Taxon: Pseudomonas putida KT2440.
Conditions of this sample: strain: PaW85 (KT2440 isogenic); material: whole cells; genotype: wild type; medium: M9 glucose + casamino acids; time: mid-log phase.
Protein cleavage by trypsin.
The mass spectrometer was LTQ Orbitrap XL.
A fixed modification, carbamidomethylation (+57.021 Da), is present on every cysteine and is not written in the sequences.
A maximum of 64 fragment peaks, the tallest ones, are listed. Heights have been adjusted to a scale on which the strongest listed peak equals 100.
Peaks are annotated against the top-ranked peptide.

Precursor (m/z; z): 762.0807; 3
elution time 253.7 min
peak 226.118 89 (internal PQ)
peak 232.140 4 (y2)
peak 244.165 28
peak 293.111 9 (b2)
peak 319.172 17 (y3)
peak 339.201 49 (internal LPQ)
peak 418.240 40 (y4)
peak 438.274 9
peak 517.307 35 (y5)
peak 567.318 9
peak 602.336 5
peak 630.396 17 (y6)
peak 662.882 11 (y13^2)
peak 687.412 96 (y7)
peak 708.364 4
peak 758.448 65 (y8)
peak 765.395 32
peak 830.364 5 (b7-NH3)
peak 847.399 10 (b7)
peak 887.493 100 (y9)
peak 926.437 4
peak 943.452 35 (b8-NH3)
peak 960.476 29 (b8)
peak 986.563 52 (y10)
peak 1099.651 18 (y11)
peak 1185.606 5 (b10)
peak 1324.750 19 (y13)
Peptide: YEVNNNLLPQLVEAGLVVSGR
ID confidence: 0.99
Modifications: none
From protein: CTP synthase (pyrG, Q88MG1)
Organism: Pseudomonas putida
Measured neutral mass: 2283.220 Da
Residues the ladder does not order: Y1-E2, V3-L7, P9-Q10, G20-R21